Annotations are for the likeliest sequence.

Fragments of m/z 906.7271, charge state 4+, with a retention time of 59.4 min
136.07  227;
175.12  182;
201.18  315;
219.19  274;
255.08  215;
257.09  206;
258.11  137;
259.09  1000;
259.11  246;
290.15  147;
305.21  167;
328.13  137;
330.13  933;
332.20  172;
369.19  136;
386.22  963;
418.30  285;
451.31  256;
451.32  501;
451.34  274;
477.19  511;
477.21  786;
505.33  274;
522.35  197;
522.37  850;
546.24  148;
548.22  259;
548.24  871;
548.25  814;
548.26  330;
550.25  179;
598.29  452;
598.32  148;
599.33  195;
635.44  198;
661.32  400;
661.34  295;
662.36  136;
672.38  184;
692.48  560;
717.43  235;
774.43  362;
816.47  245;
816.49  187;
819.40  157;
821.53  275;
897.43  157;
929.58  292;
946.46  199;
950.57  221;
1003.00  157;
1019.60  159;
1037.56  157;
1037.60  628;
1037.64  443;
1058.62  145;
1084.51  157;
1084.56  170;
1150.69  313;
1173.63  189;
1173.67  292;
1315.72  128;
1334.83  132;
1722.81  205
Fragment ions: 175.12 [y1], 369.19 [y3-NH3], 386.22 [y3], 418.30 [b1], 505.33 [b2], 598.29 [y5], 816.47 [b5], 929.58 [b6], 1058.62 [b7], 1084.51 [y19^2], 1173.63 [b8]
Proposed peptide: [iTRAQ8plex]-LSPDVIEDLGIYIVAFDRPGYGESDPDPNR (confidence 90%)
Modified residues: an iTRAQ 8-plex tag on the N-terminus
Precursor error: +19.2 ppm
Bond coverage: 10 of 29
Source protein: AB hydrolase-1 domain-containing protein (Ahy_A02g005613, A0A445E760)
Position in protein: 117-146
Organism: Arachis hypogaea
Order not shown by the fragments: P3-V5, L9-I11, Y12-D25, P26-D27, P28-N29

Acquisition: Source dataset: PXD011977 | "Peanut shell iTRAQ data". Species sampled: Arachis hypogaea. Recorded for this sample: run type: fraction series; material: shell; extract: high-pH reversed-phase peptide fraction; itraq channels: mixed treatment conditions. Digestion was done with trypsin. Spectrometer: TripleTOF 5600.